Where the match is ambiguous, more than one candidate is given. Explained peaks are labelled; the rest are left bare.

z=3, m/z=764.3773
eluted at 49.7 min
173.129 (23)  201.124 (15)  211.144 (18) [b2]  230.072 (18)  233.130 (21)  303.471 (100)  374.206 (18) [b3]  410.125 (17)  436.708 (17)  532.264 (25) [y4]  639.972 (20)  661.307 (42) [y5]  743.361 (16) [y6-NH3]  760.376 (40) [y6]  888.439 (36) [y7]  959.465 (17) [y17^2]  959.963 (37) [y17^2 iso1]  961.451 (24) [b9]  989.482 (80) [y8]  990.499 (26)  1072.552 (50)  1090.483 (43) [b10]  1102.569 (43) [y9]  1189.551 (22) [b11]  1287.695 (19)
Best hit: IPYPGM[Oxidation]TNAEVLTQVEHGYR
Estimated confidence: 0.99
Modified residues: oxidation on M6
Theoretical neutral mass: 2290.1052 Da
Mass error: +2.1 ppm
Bond coverage: 10 of 19
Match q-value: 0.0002
Observed mass: 2290.110 Da
Order not shown by the fragments: I1-P2, P4-A9, H17-R20

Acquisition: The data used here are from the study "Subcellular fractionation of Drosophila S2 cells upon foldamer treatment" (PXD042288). Taxonomy: Drosophila melanogaster. Sample conditions: material: cultured cells; medium: Schneider's Drosophila medium; time: 48 h. Peptides were produced with trypsin as the protease. The mass spectrometer used was Q Exactive HF, with HCD as the fragmentation method.